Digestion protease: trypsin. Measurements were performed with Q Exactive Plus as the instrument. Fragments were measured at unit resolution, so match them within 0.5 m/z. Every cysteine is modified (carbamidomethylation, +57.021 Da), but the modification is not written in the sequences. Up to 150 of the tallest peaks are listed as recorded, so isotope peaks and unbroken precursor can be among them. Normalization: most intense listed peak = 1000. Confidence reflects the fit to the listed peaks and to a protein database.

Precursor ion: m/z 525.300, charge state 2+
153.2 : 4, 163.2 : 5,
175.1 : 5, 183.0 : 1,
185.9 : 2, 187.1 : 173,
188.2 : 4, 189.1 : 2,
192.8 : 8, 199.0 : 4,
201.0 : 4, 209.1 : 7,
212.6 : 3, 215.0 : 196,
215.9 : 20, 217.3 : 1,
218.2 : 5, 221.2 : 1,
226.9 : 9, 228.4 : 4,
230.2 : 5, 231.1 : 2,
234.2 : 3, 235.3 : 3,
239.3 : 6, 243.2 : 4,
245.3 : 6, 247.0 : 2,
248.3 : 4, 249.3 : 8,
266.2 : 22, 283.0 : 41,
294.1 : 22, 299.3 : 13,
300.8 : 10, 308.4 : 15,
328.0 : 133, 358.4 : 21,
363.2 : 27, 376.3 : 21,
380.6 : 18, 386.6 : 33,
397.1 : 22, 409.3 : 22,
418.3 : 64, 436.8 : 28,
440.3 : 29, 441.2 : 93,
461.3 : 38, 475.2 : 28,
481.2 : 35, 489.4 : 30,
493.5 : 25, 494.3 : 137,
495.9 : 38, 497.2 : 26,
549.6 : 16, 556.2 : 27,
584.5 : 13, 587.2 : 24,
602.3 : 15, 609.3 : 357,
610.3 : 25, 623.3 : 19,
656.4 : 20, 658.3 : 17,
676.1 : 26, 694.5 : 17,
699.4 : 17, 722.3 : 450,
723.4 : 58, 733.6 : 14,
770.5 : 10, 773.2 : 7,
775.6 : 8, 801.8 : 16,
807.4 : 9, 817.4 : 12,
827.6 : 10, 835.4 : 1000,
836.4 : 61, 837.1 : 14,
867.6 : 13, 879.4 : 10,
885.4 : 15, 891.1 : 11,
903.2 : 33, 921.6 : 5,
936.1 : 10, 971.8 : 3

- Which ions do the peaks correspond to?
  y_2 294.1; y_4 494.3; y_5 609.3; y_6 722.3; y_7 835.4; y_7(2+) 418.3; b_2 215.0; b_3 328.0; b_4 441.2; b_5 556.2; a_2 187.1; y_5 M+1 610.3; y_6 M+1 723.4; y_7 M+1 836.4

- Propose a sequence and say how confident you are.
  TLLIDSIM[+15.9949]K - 0.99

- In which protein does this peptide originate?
  Uncharacterized metallophosphoesterase-like protein YydB (yydB, Q45600), residues 94 to 102.

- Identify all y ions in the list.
  y2, y4, y5, y6 and y7.

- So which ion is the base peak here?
  Ion: y_7. m/z: 835.4. Corresponds to the last 7 residues (LIDSIMK), charge 1+.